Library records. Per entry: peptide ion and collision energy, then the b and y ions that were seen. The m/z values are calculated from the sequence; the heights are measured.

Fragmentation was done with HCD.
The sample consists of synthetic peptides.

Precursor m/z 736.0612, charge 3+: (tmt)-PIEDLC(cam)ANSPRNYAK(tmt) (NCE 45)
m=1522.800;h=4.0 (y11)
m=1409.716;h=7.0 (y10)
m=1249.685;h=8.0 (y9)
m=1178.648;h=4.0 (y8)
m=1142.571;h=9.0 (b8)
m=1064.605;h=4.0 (y7)
m=1028.528;h=8.0 (b7)
m=977.573;h=9.0 (y6)
m=957.491;h=21.0 (b6)
m=797.461;h=25.0 (b5)
m=761.904;h=7.0 (y11²⁺)
m=724.419;h=18.0 (y4)
m=705.362;h=5.0 (y10²⁺)
m=684.377;h=100.0 (b4)
m=625.346;h=3.0 (y9²⁺)
m=610.376;h=18.0 (y3)
m=569.350;h=26.0 (b3)
m=532.806;h=2.0 (y7²⁺)
m=489.290;h=8.0 (y6²⁺)
m=447.313;h=36.0 (y2)
m=440.307;h=25.0 (b2)
m=376.276;h=100.0 (y1)
m=327.223;h=5.0 (b1)

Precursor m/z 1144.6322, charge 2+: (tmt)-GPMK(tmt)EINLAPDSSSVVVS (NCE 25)
m=1412.834;h=12.0 (b9)
m=1341.797;h=5.0 (b8)
m=1228.712;h=2.0 (b7)
m=1114.669;h=4.0 (b6)
m=1092.111;h=78.0 (b17²⁺)
m=1042.577;h=100.0 (b16²⁺)
m=1001.585;h=2.0 (b5)
m=993.043;h=58.0 (b15²⁺)
m=947.468;h=4.0 (y10)
m=943.508;h=18.0 (b14²⁺)
m=899.992;h=7.0 (b13²⁺)
m=876.431;h=15.0 (y9)
m=872.543;h=1.0 (b4)
m=856.476;h=5.0 (b12²⁺)
m=812.960;h=27.0 (b11²⁺)
m=706.920;h=20.0 (b9²⁺)

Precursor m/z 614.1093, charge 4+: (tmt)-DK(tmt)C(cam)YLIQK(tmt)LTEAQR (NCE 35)
m=760.439;h=25.0 (b13³⁺)
m=694.074;h=50.0 (b11³⁺)
m=651.060;h=25.0 (b10³⁺)
m=626.362;h=25.0 (b6²⁺)
m=617.377;h=25.0 (b9³⁺)
m=579.683;h=50.0 (b8³⁺)
m=569.820;h=75.0 (b5²⁺)
m=513.278;h=50.0 (b4²⁺)
m=431.746;h=25.0 (b3²⁺)
m=374.215;h=50.0 (y3)
m=345.197;h=50.0 (b1)
m=175.119;h=100.0 (y1)

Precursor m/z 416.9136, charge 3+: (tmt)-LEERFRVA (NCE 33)
m=601.339;h=8.0 (b3)
m=530.809;h=1.0 (b6²⁺)
m=492.293;h=20.0 (y4)
m=472.297;h=56.0 (b2)
m=453.743;h=5.0 (y7²⁺)
m=452.758;h=3.0 (b5²⁺)
m=389.222;h=100.0 (y6²⁺)
m=379.224;h=11.0 (b4²⁺)
m=345.224;h=5.0 (y3)
m=343.254;h=24.0 (b1)
m=324.701;h=18.0 (y5²⁺)
m=189.123;h=3.0 (y2)

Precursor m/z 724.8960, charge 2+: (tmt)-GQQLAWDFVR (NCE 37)
m=1274.673;h=8.0 (b9)
m=1175.605;h=8.0 (b8)
m=1162.600;h=4.0 (y9)
m=1034.542;h=6.0 (y8)
m=1028.536;h=54.0 (b7)
m=913.509;h=8.0 (b6)
m=906.483;h=9.0 (y7)
m=793.399;h=12.0 (y6)
m=727.430;h=53.0 (b5)
m=722.362;h=7.0 (y5)
m=656.393;h=42.0 (b4)
m=543.309;h=50.0 (b3)
m=536.283;h=8.0 (y4)
m=421.256;h=100.0 (y3)
m=415.250;h=23.0 (b2)
m=287.192;h=17.0 (b1)
m=274.187;h=7.0 (y2)
m=175.119;h=66.0 (y1)

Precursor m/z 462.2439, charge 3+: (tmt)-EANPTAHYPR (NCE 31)
m=841.432;h=6.0 (y7)
m=813.430;h=12.0 (b6)
m=744.379;h=15.0 (y6)
m=742.393;h=8.0 (b5)
m=643.331;h=56.0 (y5)
m=641.346;h=2.0 (b4)
m=572.294;h=44.0 (y4)
m=544.293;h=100.0 (b3)
m=475.748;h=2.0 (b7²⁺)
m=435.235;h=28.0 (y3)
m=430.250;h=19.0 (b2)
m=421.219;h=9.0 (y7²⁺)
m=372.693;h=2.0 (y6²⁺)
m=359.213;h=7.0 (b1)
m=322.169;h=5.0 (y5²⁺)
m=286.651;h=17.0 (y4²⁺)
m=272.172;h=13.0 (y2)
m=175.119;h=7.0 (y1)

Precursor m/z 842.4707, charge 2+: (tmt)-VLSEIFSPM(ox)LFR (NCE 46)
m=1005.582;h=11.0 (b7)
m=918.550;h=16.0 (b6)
m=771.481;h=48.0 (b5)
m=658.397;h=100.0 (b4)
m=529.355;h=29.0 (b3)
m=442.323;h=35.0 (b2)
m=435.271;h=12.0 (y3)
m=329.239;h=75.0 (b1)
m=322.187;h=12.0 (y2)
m=175.119;h=51.0 (y1)

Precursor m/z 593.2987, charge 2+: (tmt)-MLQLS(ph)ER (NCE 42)
m=715.437;h=7.0 (b4)
m=602.353;h=50.0 (b3)
m=474.295;h=51.0 (b2)
m=361.211;h=57.0 (b1)
m=304.162;h=11.0 (y2)
m=175.119;h=100.0 (y1)

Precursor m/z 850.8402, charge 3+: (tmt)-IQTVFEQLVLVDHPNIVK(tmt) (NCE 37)
m=1614.930;h=11.0 (b12)
m=1499.903;h=4.0 (b11)
m=1400.835;h=8.0 (b10)
m=1362.831;h=4.0 (y10)
m=1287.751;h=18.0 (b9)
m=1263.762;h=7.0 (y9)
m=1188.683;h=25.0 (b8)
m=1150.678;h=10.0 (y8)
m=1088.122;h=3.0 (b17²⁺)
m=1075.599;h=33.0 (b7)
m=1051.610;h=13.0 (y7)
m=1038.588;h=2.0 (b16²⁺)
m=982.046;h=3.0 (b15²⁺)
m=947.540;h=23.0 (b6)
m=940.546;h=3.0 (y14²⁺)
m=936.583;h=14.0 (y6)
m=876.498;h=9.0 (b13²⁺)
m=818.497;h=26.0 (b5)
m=799.524;h=100.0 (y5)
m=738.461;h=3.0 (y11²⁺)
m=702.471;h=13.0 (y4)
m=671.429;h=39.0 (b4)
m=632.385;h=9.0 (y9²⁺)
m=588.428;h=12.0 (y3)
m=575.843;h=4.0 (y8²⁺)
m=572.361;h=8.0 (b3)
m=526.309;h=4.0 (y7²⁺)
m=475.344;h=24.0 (y2)
m=471.313;h=12.0 (b2)
m=468.795;h=8.0 (y6²⁺)
m=400.266;h=8.0 (y5²⁺)
m=376.276;h=31.0 (y1)
m=343.254;h=17.0 (b1)

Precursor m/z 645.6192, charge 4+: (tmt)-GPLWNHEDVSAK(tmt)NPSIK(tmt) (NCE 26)
m=1302.815;h=1.0 (y8)
m=1178.579;h=2.0 (b8)
m=1042.070;h=2.0 (y14²⁺)
m=954.012;h=7.0 (b13²⁺)
m=949.031;h=6.0 (y13²⁺)
m=934.510;h=3.0 (b6)
m=896.991;h=2.0 (b12²⁺)
m=892.009;h=20.0 (y12²⁺)
m=823.480;h=84.0 (y11²⁺)
m=797.451;h=99.0 (b5)
m=787.488;h=20.0 (y5)
m=765.095;h=2.0 (y16³⁺)
m=758.959;h=100.0 (y10²⁺)
m=735.400;h=1.0 (b16³⁺)
m=718.362;h=1.0 (b11²⁺)
m=701.445;h=55.0 (y9²⁺)
m=697.706;h=3.0 (b15³⁺)
m=683.408;h=33.0 (b4)
m=682.843;h=5.0 (b10²⁺)
m=673.445;h=55.0 (y4)
m=668.695;h=1.0 (b14³⁺)
m=651.911;h=64.0 (y8²⁺)
m=639.327;h=10.0 (b9²⁺)
m=636.344;h=14.0 (b13³⁺)
m=633.023;h=5.0 (y13³⁺)
m=608.395;h=18.0 (y7²⁺)
m=598.330;h=10.0 (b12³⁺)
m=595.009;h=20.0 (y12³⁺)
m=589.793;h=49.0 (b8²⁺)
m=576.392;h=11.0 (y3)
m=572.876;h=13.0 (y6²⁺)
m=532.280;h=32.0 (b7²⁺)
m=497.328;h=46.0 (b3)
m=489.360;h=13.0 (y2)
m=467.758;h=34.0 (b6²⁺)
m=384.244;h=2.0 (b2)
m=376.276;h=27.0 (y1)
m=337.226;h=5.0 (y4²⁺)
m=287.192;h=8.0 (b1)